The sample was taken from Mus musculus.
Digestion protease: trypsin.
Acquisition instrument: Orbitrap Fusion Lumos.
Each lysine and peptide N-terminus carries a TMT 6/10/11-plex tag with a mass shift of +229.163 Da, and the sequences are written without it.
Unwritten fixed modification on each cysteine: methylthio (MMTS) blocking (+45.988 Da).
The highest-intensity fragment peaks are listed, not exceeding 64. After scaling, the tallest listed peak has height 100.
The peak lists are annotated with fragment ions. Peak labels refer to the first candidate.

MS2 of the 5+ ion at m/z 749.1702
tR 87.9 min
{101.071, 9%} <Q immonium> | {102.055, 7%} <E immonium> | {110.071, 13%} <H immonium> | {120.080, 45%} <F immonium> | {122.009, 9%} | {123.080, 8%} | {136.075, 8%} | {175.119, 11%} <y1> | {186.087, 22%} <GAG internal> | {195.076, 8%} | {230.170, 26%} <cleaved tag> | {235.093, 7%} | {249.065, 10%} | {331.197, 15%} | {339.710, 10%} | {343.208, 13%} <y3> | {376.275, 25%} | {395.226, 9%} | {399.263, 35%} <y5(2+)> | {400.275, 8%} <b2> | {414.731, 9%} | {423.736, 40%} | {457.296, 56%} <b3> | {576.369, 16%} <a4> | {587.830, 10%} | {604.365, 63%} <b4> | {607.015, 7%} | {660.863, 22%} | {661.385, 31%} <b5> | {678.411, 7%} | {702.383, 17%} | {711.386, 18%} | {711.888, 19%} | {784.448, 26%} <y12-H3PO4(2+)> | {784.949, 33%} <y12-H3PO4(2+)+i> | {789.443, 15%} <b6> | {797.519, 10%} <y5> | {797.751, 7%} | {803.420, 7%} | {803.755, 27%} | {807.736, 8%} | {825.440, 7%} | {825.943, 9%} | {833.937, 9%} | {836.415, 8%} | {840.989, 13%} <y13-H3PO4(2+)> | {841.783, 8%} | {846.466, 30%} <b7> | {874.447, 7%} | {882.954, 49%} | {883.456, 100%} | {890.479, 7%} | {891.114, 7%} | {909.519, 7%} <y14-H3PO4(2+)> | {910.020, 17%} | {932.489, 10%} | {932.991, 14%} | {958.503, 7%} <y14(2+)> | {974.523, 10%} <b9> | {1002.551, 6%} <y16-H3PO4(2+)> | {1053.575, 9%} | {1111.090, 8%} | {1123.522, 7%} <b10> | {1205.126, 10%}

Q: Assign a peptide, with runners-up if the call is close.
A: GIGFGQGAGCLSTDTGEHLGLQFQQS[+79.9663]PKPAR (confidence 99%)

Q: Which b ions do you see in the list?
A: b2, b3, b4, b5, b6, b7, b9 and b10.